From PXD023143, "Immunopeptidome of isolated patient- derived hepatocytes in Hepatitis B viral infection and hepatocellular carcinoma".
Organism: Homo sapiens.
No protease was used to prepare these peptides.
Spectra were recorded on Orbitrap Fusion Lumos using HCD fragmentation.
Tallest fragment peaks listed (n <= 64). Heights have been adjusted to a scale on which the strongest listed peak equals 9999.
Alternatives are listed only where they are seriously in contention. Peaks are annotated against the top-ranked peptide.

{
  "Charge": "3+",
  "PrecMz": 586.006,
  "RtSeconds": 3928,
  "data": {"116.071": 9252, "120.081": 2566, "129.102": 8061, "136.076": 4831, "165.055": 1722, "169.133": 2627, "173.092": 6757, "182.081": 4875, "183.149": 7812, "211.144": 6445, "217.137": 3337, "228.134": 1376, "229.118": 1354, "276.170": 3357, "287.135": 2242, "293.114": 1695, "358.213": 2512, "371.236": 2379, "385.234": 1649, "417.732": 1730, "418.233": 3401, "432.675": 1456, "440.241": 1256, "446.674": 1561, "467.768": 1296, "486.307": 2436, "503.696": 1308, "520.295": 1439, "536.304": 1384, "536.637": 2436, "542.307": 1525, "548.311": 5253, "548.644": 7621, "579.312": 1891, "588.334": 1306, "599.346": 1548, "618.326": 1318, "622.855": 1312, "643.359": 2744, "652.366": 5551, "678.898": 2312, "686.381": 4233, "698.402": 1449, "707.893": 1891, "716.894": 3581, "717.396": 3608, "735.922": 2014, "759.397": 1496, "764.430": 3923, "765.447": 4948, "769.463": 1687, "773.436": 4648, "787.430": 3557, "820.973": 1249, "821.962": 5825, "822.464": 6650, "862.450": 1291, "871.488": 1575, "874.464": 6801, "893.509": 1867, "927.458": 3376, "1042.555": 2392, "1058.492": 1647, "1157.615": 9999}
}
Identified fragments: 1157.615 = y13, 116.071 = y1, 183.149 = a2, 548.644 = y17³⁺ 13C, 874.464 = y10, 173.092 = y2, 822.464 = y17²⁺ 13C, 211.144 = b2, 821.962 = y17²⁺, 548.311 = y17³⁺, 773.436 = y16²⁺, 686.381 = y8, 764.430 = y16-H2O²⁺, 717.396 = y15²⁺ 13C, 716.894 = y15²⁺, 787.430 = y9, 276.170 = int FK, 643.359 = y14²⁺, 120.081 = immonium F, 358.213 = int PLF, 486.307 = int PLFK, 1042.555 = y12-H2O, 678.898 = b13²⁺, 287.135 = y4, 579.312 = y13²⁺, 707.893 = y15-H2O²⁺, 599.346 = y7, 228.134 = int IGG, 820.973 = b17²⁺
Interpretation: LPLFKPSVSTSKAIGGGP (firm, 99%)
Theoretical neutral mass: 1754.9931 Da
Matched intensity: 60%
Cleavages seen: 13 of 17
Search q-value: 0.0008
From protein: Electrogenic aspartate/glutamate antiporter SLC25A13, mitochondrial (SLC25A13, Q9UJS0)
Protein positions: 658-675
Species: Homo sapiens
Stretches of unproven order: P6-V8, K12-A13